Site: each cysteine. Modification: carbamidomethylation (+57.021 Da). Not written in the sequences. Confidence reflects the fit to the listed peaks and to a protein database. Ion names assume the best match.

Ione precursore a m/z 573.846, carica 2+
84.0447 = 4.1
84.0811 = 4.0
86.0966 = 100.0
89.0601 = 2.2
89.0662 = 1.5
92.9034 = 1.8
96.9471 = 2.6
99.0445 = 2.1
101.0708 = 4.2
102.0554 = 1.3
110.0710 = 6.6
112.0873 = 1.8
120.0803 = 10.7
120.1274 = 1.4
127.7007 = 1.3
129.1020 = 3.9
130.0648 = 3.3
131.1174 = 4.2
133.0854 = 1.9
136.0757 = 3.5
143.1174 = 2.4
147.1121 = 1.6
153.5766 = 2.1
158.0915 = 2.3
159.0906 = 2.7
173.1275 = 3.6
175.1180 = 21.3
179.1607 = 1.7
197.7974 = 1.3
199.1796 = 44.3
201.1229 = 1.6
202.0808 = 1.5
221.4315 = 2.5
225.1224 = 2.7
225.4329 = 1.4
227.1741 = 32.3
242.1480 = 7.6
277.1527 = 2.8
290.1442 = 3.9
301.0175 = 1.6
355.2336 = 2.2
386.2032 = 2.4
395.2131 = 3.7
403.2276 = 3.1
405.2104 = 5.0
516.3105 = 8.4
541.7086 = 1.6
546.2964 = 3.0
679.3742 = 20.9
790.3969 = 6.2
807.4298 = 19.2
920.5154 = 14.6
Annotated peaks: 175.1180 -> y1; 290.1442 -> y2; 403.2276 -> y3; 516.3105 -> y4; 679.3742 -> y5; 807.4298 -> y6; 920.5154 -> y7; 227.1741 -> b2; 158.0915 -> y1-NH3; 386.2032 -> y3-NH3; 395.2131 -> y6-H2O++; 199.1796 -> a2; 242.1480 -> int. IQ; 277.1527 -> int. YL; 355.2336 -> int. LIQ; 405.2104 -> int. IQY; 84.0447 -> imm Q-NH3; 86.0966 -> imm L/I; 101.0708 -> imm Q; 112.0873 -> imm R-NH3; 136.0757 -> imm Y
Candidate peptides: {"LLIQYLIDR": "99%"}
Mods: none
Calculated mass: 1145.6808 Da
Share of listed intensity explained: 78%
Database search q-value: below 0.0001

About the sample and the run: The sample analysed here came from Nitrospira moscoviensis. Sample conditions: run type: fraction series; strain: M-1; genome: NZ_CP011801.1; material: cells; medium: NOB mineral salts medium with nitrite; setting: membrane bioreactor, steady state; extract: soluble protein fraction, high pH reversed-phase fractionated; fraction: high pH fraction 8. Protease: trypsin. MS/MS acquired on Q Exactive.